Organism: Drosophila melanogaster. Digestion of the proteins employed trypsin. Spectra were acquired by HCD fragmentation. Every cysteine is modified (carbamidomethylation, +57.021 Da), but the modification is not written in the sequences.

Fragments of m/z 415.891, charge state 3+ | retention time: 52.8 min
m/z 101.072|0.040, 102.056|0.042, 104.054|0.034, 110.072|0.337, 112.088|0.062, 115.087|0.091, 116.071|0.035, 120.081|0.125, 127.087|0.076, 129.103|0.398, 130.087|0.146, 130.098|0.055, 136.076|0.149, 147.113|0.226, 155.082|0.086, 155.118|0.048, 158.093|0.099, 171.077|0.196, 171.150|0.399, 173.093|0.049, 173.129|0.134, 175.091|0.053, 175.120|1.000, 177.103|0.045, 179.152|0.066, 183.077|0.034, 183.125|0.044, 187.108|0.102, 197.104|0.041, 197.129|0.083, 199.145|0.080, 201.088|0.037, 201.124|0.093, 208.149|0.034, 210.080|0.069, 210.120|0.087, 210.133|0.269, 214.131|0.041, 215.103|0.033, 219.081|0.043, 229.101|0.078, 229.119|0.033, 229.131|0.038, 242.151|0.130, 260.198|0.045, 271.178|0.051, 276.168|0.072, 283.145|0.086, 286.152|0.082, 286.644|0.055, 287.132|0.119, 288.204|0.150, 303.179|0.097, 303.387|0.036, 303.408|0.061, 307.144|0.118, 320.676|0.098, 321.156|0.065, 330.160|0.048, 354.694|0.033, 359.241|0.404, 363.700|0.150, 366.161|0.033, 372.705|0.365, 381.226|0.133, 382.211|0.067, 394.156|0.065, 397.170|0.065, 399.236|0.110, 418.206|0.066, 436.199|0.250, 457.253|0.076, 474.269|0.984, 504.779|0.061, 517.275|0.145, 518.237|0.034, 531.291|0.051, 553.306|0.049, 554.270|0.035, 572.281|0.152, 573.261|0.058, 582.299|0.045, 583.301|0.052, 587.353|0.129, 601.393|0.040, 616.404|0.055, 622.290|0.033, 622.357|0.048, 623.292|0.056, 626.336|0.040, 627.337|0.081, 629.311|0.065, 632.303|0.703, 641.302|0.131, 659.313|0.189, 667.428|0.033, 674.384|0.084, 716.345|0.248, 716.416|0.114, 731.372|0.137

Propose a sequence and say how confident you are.
#1 GRKDDSIDAIR 99%

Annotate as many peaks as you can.
y1 at 175.120, y2 at 288.204, y3 at 359.241, y4 at 474.269, y5 at 587.353, y6 at 674.384, b2 at 214.131, b4 at 457.253, b4++ at 229.131, b5 at 572.281, b5++ at 286.644, b6 at 659.313, b6++ at 330.160, y1-NH3 at 158.093, y2-NH3 at 271.178, b2-NH3 at 197.104, b5-H2O at 554.270, b6-H2O at 641.302, b6-H2O++ at 321.156, immonium R-NH3 at 112.088

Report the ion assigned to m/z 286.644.
The identity of the m/z 286.644 peak is b5++: the first 5 residues (GRKDD), charge 2+.

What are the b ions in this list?
b2, b4, b5 and b6.

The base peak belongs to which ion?
The peak at m/z 175.120 is y1: the last residue (R), charge 1+.